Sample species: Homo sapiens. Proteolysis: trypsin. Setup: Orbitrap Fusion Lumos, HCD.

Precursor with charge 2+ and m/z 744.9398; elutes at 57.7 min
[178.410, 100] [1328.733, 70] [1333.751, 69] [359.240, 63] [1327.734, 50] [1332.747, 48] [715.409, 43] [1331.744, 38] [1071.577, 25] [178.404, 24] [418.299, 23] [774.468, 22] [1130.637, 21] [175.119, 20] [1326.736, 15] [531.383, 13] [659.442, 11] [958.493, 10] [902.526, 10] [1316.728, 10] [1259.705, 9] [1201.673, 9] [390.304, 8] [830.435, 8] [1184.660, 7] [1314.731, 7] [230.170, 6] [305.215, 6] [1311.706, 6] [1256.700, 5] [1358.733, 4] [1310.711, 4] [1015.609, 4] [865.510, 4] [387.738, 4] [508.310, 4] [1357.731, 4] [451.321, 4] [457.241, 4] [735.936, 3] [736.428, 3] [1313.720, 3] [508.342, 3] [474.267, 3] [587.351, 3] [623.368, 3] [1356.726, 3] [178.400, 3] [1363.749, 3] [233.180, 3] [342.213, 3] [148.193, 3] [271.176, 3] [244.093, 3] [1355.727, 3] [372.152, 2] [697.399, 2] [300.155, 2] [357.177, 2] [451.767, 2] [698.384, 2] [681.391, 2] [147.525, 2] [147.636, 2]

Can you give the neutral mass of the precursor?
1487.865 Da, from (m/z − 1.00728) × 2.

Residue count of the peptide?
Its length is 10 residues.

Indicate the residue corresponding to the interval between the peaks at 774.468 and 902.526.
Taking the difference yields 128.058, in agreement with glutamine (Q), residue mass 128.059.

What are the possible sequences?
  (tmtpro)-LLQDQLDAIR, probability 0.99

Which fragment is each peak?
y3 at 359.240 | y6 at 715.409 | y9 at 1071.577 | b1 at 418.299 | b4 at 774.468 | b7 at 1130.637 | y1 at 175.119 | b2 at 531.383 | b3 at 659.442 | y8 at 958.493 | b5 at 902.526 | b8 at 1201.673 | a1 at 390.304 | y7 at 830.435 | intact tag at 305.215 | b6 at 1015.609 | y4-NH3 at 457.241 | parent-H2O^2+ at 735.936 | parent-NH3^2+ at 736.428 | y4 at 474.267 | y5 at 587.351 | y3-NH3 at 342.213 | y2-NH3 at 271.176 | internal-QDQ at 372.152 | y6-H2O at 697.399 | internal-LDA at 300.155 | internal-LQD at 357.177 | y6-NH3 at 698.384

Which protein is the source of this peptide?
Protein Shroom1 (SHROOM1, Q2M3G4), residues 812 to 821.

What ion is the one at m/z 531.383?
It is b2 at m/z 531.383: the first 2 residues (LL), charge 1+.

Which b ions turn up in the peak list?
b1, b2, b3, b4, b5, b6, b7 and b8.

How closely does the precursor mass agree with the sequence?
Error in ppm: +1.2 (calculated m/z 744.9389).